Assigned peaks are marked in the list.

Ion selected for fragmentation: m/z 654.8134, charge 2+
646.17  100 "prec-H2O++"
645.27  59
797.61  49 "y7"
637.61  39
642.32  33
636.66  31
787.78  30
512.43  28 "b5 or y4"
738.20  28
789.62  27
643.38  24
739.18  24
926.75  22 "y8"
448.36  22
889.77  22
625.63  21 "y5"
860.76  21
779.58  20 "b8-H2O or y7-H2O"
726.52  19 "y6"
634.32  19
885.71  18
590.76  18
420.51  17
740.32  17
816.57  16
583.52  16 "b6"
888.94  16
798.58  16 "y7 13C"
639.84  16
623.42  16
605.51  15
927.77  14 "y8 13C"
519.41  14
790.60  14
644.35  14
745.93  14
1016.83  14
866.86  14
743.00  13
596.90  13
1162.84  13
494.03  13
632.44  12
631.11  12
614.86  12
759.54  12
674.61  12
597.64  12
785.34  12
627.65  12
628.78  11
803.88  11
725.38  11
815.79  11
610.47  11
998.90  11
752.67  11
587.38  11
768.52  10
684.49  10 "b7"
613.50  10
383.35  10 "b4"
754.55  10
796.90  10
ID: (pyro)-QEAAEATLMAYK
Posterior probability: 95%
PTMs: cyclisation to pyroglutamate on the N-terminus | Formula: C57H89N13O20S | Theoretical neutral mass: 1307.6068 Da | Explained intensity: 27% | Backbone bonds with an ion: 4 of 11 | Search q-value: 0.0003 | Precursor neutral mass: 1307.612 Da

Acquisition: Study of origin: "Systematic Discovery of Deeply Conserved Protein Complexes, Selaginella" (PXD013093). Sample origin: Selaginella moellendorffii. Recorded for this sample: run type: fraction series; material: green tissue; extract: native protein extract, size exclusion chromatography; fraction: SEC fraction 04. Digestion of the proteins employed trypsin. Acquisition instrument: Orbitrap Fusion Lumos. Expect fragment mass errors of up to 0.5 m/z.